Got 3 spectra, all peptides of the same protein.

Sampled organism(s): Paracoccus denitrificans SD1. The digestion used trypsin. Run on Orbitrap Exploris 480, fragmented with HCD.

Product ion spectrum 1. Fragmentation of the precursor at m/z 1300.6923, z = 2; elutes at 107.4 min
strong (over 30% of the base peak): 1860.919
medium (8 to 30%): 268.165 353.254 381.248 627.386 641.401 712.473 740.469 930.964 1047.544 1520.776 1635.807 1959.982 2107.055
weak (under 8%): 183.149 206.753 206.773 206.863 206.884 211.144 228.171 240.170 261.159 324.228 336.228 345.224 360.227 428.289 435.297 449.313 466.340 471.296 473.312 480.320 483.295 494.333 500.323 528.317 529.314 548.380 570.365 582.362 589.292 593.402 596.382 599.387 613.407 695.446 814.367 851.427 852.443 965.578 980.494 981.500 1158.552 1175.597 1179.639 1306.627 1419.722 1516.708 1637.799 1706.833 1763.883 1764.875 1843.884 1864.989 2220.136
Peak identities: {"345.224": "y3", "589.292": "y5", "851.427": "y7", "1047.544": "y9", "1175.597": "y10", "1419.722": "y12", "1520.776": "y13", "1635.807": "y14", "1706.833": "y15", "1860.919": "y17", "930.964": "y17^2", "1959.982": "y18", "980.494": "y18^2", "2107.055": "y19", "2220.136": "y20", "268.165": "b3", "381.248": "b4", "494.333": "b5", "641.401": "b6", "740.469": "b7", "965.578": "b10", "1843.884": "y17-NH3", "240.170": "a3", "353.254": "a4", "466.340": "a5", "613.407": "a6", "712.473": "a7", "183.149": "int PI-CO", "211.144": "int PI", "261.159": "int LF", "324.228": "int PIL", "360.227": "int LFV", "471.296": "int PILF", "473.312": "int ILFV", "570.365": "int PILFV"}
Candidate: LGPILFVPGAN(deam)TLMQPVYVEDVAR
Match probability: 99%

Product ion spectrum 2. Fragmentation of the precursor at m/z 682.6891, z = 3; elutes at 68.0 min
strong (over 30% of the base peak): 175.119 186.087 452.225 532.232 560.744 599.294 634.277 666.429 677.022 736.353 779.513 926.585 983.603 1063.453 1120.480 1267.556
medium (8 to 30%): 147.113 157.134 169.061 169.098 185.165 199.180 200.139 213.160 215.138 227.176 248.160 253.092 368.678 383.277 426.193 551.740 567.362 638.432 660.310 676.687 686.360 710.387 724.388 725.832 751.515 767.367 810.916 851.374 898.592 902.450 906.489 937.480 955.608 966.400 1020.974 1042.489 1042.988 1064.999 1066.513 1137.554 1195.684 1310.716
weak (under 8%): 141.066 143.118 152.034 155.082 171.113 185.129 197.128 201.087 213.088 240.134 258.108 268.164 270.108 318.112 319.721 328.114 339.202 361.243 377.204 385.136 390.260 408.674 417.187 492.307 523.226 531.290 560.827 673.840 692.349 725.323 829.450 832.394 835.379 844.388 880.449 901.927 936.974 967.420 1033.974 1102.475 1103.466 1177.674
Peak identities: {"175.119": "y1", "452.225": "y3", "599.294": "y4", "736.353": "y5", "368.678": "y5^2", "851.374": "y6", "426.193": "y6^2", "966.400": "y7", "1063.453": "y8", "532.232": "y8^2", "1120.480": "y9", "560.744": "y9^2", "1267.556": "y10", "634.277": "y10^2", "832.394": "y14^2", "227.176": "b2", "383.277": "b3", "567.362": "b5", "666.429": "b6", "779.513": "b7", "390.260": "b7^2", "926.585": "b8", "983.603": "b9", "492.307": "b9^2", "1195.684": "b11", "1310.716": "b12", "724.388": "b13^2", "417.187": "y6-H2O^2", "523.226": "y8-H2O^2", "1102.475": "y9-H2O", "551.740": "y9-H2O^2", "901.927": "y15-NH3^2", "1177.674": "b11-H2O", "199.180": "a2", "638.432": "a6", "751.515": "a7", "898.592": "a8", "955.608": "a9", "676.687": "p-H2O^3", "155.082": "int GP", "185.165": "int VI-CO", "213.088": "int PD", "213.160": "int VI", "253.092": "int DH", "270.108": "int GPD", "328.114": "int PDD", "385.136": "int GPDD", "677.022": "p-H2O^3 M+1"}
Candidate: ILRPSVIFGPDDHFYNR
Match probability: 99%

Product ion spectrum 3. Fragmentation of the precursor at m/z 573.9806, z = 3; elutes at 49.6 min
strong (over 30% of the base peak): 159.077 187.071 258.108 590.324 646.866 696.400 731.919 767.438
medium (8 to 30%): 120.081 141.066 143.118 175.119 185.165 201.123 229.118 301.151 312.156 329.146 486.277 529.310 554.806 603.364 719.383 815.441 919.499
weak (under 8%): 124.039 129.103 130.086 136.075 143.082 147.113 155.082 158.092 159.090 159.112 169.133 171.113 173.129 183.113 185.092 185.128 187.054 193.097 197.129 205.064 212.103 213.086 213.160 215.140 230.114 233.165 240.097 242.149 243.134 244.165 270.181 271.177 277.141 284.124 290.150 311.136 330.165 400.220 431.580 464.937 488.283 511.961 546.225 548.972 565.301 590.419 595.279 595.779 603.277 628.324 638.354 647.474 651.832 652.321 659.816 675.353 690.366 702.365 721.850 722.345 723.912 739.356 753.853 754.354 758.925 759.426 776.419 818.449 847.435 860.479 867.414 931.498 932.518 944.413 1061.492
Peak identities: {"175.119": "y1", "603.364": "y5", "815.441": "y7", "486.277": "y8^2", "554.806": "y9^2", "590.324": "y10^2", "646.866": "y11^2", "696.400": "y12^2", "731.919": "y13^2", "488.283": "y13^3", "767.438": "y14^2", "511.961": "y14^3", "187.071": "b2", "258.108": "b3", "329.146": "b4", "158.092": "y1-NH3", "271.177": "y2-NH3", "638.354": "y11-NH3^2", "758.925": "y14-NH3^2", "240.097": "b3-H2O", "311.136": "b4-H2O", "159.077": "a2", "230.114": "a3", "301.151": "a4", "143.082": "int AA", "143.118": "int AV-CO", "171.113": "int AV", "185.092": "int PD-CO", "185.128": "int LA", "185.165": "int VL-CO", "213.086": "int PD", "213.160": "int VL", "242.149": "int AAV", "284.124": "int PDA"}
Candidate: GEAAVLAHRPDAMILR
Match probability: 99%

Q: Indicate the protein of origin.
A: NAD-dependent epimerase/dehydratase (Pden_0492, A1AZB0).

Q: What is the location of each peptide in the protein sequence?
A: GEAAVLAHRPDAMILR (137-152), ILRPSVIFGPDDHFYNR (150-166), LGPILFVPGANTLMQPVYVEDVAR (173-196).

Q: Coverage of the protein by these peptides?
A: 54 of 330 residues (16%).